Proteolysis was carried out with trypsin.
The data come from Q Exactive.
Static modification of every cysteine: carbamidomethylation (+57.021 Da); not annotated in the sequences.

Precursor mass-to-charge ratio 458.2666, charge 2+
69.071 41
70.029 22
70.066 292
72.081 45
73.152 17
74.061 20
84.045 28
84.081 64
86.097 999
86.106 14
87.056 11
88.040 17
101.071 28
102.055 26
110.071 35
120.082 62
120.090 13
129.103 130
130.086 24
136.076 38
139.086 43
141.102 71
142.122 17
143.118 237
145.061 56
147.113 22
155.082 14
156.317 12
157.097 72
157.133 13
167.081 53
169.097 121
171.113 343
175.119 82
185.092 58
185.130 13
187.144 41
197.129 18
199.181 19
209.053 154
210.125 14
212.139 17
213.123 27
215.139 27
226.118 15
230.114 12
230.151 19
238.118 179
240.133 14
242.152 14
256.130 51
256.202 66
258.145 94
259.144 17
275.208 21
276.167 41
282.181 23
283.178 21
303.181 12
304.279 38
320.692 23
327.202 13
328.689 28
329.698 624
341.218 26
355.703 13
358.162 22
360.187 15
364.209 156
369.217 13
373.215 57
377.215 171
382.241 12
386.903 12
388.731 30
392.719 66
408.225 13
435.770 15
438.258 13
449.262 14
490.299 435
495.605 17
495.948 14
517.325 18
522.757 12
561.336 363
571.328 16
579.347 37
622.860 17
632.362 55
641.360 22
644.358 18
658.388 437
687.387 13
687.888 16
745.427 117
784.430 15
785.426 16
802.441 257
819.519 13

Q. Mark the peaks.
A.
m/z 175.119: y1
m/z 276.167: y2
m/z 377.215: y3
m/z 490.299: y4
m/z 561.336: y5
m/z 658.388: y6
m/z 329.698: y6²⁺
m/z 745.427: y7
m/z 373.215: y7²⁺
m/z 802.441: y8
m/z 171.113: b2
m/z 258.145: b3
m/z 259.144: y2-NH3
m/z 360.187: y3-NH3
m/z 641.360: y6-NH3
m/z 320.692: y6-H2O²⁺
m/z 364.209: y7-H2O²⁺
m/z 784.430: y8-H2O
m/z 392.719: y8-H2O²⁺
m/z 240.133: b3-H2O
m/z 408.225: b5-H2O
m/z 143.118: a2
m/z 230.151: a3
m/z 449.262: prec-H2O²⁺
m/z 141.102: PA-CO internal
m/z 145.061: GS internal
m/z 157.097: SP-CO internal
m/z 157.133: AL-CO internal
m/z 167.081: SP-H2O internal
m/z 169.097: PA internal
m/z 185.092: SP internal
m/z 185.130: AL internal
m/z 187.144: LT-CO internal
m/z 197.129: LT-H2O internal
m/z 215.139: LT internal
m/z 238.118: SPA-H2O internal
m/z 256.130: SPA internal
m/z 282.181: PAL internal
m/z 70.066: immonium P
m/z 74.061: immonium T
m/z 86.097: immonium L/I

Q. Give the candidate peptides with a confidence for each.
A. IGSPALTTR
Match confidence: 99%
Not ruled out: none found

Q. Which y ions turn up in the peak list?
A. y1, y2, y3, y4, y5, y6, y7 and y8.

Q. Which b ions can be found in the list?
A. b2 and b3.

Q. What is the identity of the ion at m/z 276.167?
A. For m/z 276.167, the assignment is y2: the last 2 residues (TR), charge 1+.

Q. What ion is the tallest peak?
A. The peak at m/z 86.097 belongs to immonium L/I, i.e. the immonium ion of leucine or isoleucine.